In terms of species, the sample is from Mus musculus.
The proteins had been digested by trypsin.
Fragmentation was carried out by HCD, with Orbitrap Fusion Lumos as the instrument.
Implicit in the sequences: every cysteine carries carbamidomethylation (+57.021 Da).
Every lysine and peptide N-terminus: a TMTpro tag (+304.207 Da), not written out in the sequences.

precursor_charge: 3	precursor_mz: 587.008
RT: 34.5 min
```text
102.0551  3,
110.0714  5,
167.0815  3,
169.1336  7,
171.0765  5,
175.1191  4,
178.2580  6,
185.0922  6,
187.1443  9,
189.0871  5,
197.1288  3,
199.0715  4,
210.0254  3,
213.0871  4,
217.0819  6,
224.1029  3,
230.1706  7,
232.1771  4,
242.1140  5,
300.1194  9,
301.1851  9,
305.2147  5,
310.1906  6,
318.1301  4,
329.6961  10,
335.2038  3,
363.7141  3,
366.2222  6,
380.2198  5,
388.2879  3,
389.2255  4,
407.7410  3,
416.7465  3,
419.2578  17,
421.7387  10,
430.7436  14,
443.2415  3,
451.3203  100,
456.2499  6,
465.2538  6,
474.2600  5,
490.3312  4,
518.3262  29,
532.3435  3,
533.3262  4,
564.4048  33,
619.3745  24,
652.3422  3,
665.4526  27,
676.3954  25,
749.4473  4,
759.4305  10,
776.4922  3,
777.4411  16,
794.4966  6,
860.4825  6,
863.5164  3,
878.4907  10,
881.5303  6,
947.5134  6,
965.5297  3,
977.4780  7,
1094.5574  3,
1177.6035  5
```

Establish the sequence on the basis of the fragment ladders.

Precursor m/z 587.008 at 3+ works out to 1758.002 Da neutral mass.

From the C-terminus, the y series, with water plus one proton (19.018) as its origin:
y1 451.3203: +432.3025 = K(+304.21)
y2 564.4048: +113.0845 = L/I
y3 665.4526: +101.0478 = T
y4 794.4966: +129.0440 = E
y5 881.5303: +87.0337 = S
Subtract the last y ion from the whole peptide (MH+): 877.48 = an open gap

b ions in order from the N-terminus, measured from a proton (1.007):
b1 419.2578: +418.2505 = N with the terminal +304.21
b2 518.3262: +99.0684 = V
b3 619.3745: +101.0483 = T
b4 676.3954: +57.0209 = G
b5 777.4411: +101.0457 = T
b6 878.4907: +101.0496 = T
b7 965.5297: +87.0390 = S
b8 1094.5574: +129.0277 = E
The whole peptide (MH+ - H2O) lies 646.44 above the last b ion, matching an open gap

It matches NVTGTTSETIK, which is 1758.002 Da by calculation. Note that the steps do not separate L from I.

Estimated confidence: 99%
Explained peaks: 102.06 E immonium | 171.08 int(TS-H2O) | 189.09 int(TS) | 199.07 int(SE-H2O) | 217.08 int(SE) | 300.12 int(TSE-H2O) | 305.21 tag ion | 318.13 int(TSE) | 419.26 b(1) | 451.32 y(1) | 490.33 a(2) | 518.33 b(2) | 564.40 y(2) | 619.37 b(3) | 665.45 y(3) | 676.40 b(4) | 749.45 a(5) | 759.43 b(5)-H2O | 776.49 y(4)-H2O | 777.44 b(5) | 794.50 y(4) | 860.48 b(6)-H2O | 863.52 y(5)-H2O | 878.49 b(6) | 881.53 y(5) | 947.51 b(7)-H2O | 965.53 b(7) | 1094.56 b(8) | 1177.60 b(9)-H2O